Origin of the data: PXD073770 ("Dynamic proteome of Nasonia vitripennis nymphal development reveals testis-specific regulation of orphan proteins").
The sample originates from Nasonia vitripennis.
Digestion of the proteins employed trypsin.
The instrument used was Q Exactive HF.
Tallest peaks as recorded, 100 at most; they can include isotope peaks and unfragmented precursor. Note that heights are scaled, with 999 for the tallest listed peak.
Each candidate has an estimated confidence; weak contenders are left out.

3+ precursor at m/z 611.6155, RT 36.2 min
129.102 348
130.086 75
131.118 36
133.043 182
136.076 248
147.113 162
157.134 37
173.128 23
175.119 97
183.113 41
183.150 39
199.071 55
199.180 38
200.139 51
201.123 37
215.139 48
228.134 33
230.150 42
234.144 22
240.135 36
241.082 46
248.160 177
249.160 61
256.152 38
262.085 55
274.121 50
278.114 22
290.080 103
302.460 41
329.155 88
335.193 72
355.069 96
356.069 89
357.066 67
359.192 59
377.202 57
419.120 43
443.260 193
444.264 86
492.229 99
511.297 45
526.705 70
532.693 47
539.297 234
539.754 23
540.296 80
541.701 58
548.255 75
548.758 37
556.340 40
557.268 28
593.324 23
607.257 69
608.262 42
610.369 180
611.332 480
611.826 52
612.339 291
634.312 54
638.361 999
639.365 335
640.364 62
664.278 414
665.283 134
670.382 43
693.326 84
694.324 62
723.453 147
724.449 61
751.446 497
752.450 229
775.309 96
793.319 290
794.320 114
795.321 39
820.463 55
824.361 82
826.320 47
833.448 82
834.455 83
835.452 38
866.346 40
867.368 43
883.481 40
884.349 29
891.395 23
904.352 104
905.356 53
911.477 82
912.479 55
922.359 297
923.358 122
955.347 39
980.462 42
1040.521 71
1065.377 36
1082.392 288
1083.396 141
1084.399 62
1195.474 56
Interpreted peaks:
y1 147.11
y2 248.16
y3 377.20
y4 492.23
y5 607.26
y6 664.28
y7 793.32
y8 922.36
y9 1082.39
y9²⁺ 541.70
y10 1195.47
b3 329.16
b5 539.30
b6 638.36
b7 751.45
b8 911.48
b9 1040.52
y1-H2O 129.10
y1-NH3 130.09
y2-H2O 230.15
y3-H2O 359.19
y7-H2O 775.31
y8-H2O 904.35
y9-H2O²⁺ 532.69
a5 511.30
a6 610.37
a7 723.45
a8 883.48
int. C(cam)E-CO 262.09
int. IC(cam) 274.12
int. C(cam)E 290.08
int. C(cam)EE 419.12
imm. C(cam) 133.04
b5 isotope 540.30
y5 isotope 608.26
b6 isotope 639.37
b6 2nd isotope 640.36
y6 isotope 665.28
a7 isotope 724.45
b7 isotope 752.45
y7 isotope 794.32
y7 2nd isotope 795.32
y8-H2O isotope 905.36
b8 isotope 912.48
y8 isotope 923.36
y9 isotope 1083.40
y9 2nd isotope 1084.40
Shortlist:
1. DGRPIVIC(cam)EEGDDETK [near certain]
Mods: carbamidomethylation on C8 | Formula: C74H121N21O31S | Calculated mass: 1831.8258 Da | Matched intensity: 66% | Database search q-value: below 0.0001 | Organism: Nasonia vitripennis | Neutral mass: 1831.825 Da